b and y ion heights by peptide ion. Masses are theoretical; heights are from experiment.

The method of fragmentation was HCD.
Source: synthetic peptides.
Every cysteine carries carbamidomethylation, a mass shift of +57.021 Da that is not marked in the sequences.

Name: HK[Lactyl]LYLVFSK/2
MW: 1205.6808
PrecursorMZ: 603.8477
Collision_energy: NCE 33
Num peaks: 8
147.113 999 y1+
234.145 293 y2+
338.182 330 b2+
381.213 236 y3+
451.266 98 b3+
614.330 102 b4+
727.414 104 b5+
826.482 148 b6+

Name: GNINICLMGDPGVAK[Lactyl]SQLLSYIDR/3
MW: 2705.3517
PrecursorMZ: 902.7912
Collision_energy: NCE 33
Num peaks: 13
175.119 999 y1+
285.156 167 b3+
290.146 171 y2+
399.199 148 b4+
403.230 186 y3+
512.283 251 b5+
653.325 481 y5+
766.409 490 y6+
809.944 181 y14++
879.493 362 y7+
1007.552 264 y8+
1094.584 967 y9+
1365.737 346 y11+

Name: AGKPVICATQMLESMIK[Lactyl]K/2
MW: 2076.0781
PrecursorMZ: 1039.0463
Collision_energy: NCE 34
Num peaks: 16
129.066 55 b2+
147.113 221 y1+
257.161 208 b3+
347.229 999 y2+
354.214 196 b4+
453.282 279 b5+
460.313 170 y3+
566.366 322 b6+
591.353 119 y4+
678.385 307 y5+
807.428 177 y6+
920.512 143 y7+
1051.553 117 y8+
1179.611 92 y9+
1280.659 208 y10+
1351.696 156 y11+

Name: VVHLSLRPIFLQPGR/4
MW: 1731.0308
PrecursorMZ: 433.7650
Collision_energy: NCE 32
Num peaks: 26
165.100 183 y3++
175.119 695 y1+
199.144 24 b2+
225.147 30 b4++
232.140 867 y2+
329.193 999 y3+
336.203 213 b3+
361.886 21 y9+++
449.287 58 b4+
451.782 18 b8++
457.252 195 y4+
508.324 325 b9++
511.972 128 y13+++
536.319 11 b5+
542.325 42 y9++
581.858 328 b10++
638.400 163 b11++
642.383 32 y11++
698.925 47 y12++
702.430 7 b12++
767.454 20 y13++
779.467 3 b14++
805.504 16 b7+
1015.641 34 b9+
1162.709 32 b10+
1275.794 10 b11+

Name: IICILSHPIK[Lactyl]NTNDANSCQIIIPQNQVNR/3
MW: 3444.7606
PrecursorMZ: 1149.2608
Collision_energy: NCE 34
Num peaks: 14
175.119 35 y1+
227.175 36 b2+
289.162 23 y2+
387.206 7 b3+
388.230 15 y3+
428.225 44 y7++
516.289 15 y4+
630.332 41 y5+
758.390 16 y6+
855.443 999 y7+
968.527 252 y8+
1081.611 260 y9+
1194.695 73 y10+
1322.754 37 y11+